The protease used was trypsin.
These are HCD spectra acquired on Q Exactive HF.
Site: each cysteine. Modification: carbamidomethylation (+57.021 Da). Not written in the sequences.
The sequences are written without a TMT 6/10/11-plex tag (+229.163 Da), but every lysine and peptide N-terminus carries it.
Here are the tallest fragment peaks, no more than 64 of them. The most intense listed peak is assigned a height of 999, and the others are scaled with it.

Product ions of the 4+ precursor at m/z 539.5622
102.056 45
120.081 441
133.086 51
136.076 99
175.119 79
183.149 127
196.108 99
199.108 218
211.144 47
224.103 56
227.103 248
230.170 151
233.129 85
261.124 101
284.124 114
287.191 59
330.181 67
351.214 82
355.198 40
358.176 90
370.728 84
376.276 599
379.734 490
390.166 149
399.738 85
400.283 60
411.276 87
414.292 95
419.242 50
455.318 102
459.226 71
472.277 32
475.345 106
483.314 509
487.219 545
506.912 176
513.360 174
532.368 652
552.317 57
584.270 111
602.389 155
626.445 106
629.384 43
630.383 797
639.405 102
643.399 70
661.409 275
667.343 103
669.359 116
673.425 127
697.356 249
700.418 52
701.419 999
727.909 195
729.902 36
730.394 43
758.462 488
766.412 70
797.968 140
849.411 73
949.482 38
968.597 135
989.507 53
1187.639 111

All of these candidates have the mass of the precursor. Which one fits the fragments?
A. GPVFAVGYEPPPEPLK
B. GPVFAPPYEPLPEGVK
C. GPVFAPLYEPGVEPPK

Choice B (GPVFAPPYEPLPEGVK).

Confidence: 99%
Assignments: imm(E) = 102.056 | imm(F) = 120.081 | imm(Y) = 136.076 | PL-CO internal = 183.149 | EP-CO internal = 199.108 | PL internal = 211.144 | EP internal = 227.103 | tag ion = 230.170 | PY-CO internal = 233.129 | PY internal = 261.124 | PEG internal = 284.124 | b1 = 287.191 | PPY internal = 358.176 | y5-H2O++ = 370.728 | y1 = 376.276 | y5++ = 379.734 | PYE internal = 390.166 | a3 = 455.318 | y2 = 475.345 | b3 = 483.314 | PPYE internal = 487.219 | y3 = 532.368 | PPYEP internal = 584.270 | a4 = 602.389 | b4 = 630.383 | y4-H2O = 643.399 | y4 = 661.409 | a5 = 673.425 | PPYEPL internal = 697.356 | b5 = 701.419 | y11++ = 727.909 | y5 = 758.462 | y7 = 968.597 | b9 = 1187.639